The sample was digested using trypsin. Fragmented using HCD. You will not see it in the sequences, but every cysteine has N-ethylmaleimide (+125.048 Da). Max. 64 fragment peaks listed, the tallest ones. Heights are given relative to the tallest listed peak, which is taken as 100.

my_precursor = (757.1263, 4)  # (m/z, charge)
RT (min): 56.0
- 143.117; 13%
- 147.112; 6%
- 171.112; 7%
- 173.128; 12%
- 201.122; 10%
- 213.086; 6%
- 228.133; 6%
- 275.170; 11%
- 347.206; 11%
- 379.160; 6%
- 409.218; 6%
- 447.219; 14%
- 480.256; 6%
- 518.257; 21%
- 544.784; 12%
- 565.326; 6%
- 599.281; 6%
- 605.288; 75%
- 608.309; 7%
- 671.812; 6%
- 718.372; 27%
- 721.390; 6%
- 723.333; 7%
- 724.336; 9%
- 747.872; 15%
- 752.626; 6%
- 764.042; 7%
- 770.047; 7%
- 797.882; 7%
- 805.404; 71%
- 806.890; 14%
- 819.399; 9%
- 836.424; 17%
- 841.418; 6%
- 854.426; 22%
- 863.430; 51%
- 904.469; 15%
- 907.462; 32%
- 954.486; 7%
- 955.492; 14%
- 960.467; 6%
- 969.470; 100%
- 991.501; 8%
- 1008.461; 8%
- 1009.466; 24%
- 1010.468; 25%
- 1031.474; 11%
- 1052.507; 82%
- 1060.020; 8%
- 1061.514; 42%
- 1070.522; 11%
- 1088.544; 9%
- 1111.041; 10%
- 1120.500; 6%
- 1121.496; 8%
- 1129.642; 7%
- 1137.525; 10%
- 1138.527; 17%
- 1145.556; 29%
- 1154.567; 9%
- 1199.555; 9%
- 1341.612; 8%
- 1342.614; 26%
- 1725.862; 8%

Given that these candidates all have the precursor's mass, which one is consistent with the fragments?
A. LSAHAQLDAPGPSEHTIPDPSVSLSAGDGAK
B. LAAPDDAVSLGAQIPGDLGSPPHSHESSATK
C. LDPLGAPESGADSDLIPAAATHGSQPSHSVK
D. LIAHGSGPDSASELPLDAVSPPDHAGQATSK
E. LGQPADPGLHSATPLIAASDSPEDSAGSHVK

LSAHAQLDAPGPSEHTIPDPSVSLSAGDGAK, listed as A. Looking at matched b and y ions, we get 28 for A, 2 for B, 2 for C, 2 for D and 5 for E.

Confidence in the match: very strong, 99%
Matched peaks:
147.112  y1
173.128  a2
201.122  b2
213.086  int(PD)
275.170  y3
409.218  b4
447.219  y5
480.256  b5
518.257  y6
544.784  y12(2+)
605.288  y7
608.309  b6
718.372  y8
721.390  b7
752.626  prec-H2O(4+)
770.047  b23(3+)
797.882  b16-H2O(2+)
805.404  y9
806.890  b16(2+)
819.399  b8-NH3
836.424  b8
854.426  b17-H2O(2+)
863.430  b17(2+)
904.469  y10
907.462  b9
960.467  b30(3+)
969.470  b19(2+)
991.501  y11
1052.507  b21-H2O(2+)
1060.020  y22(2+)
1061.514  b21(2+)
1088.544  y12
1111.041  b22(2+)
1145.556  b23-H2O(2+)
1154.567  b23(2+)
1725.862  b17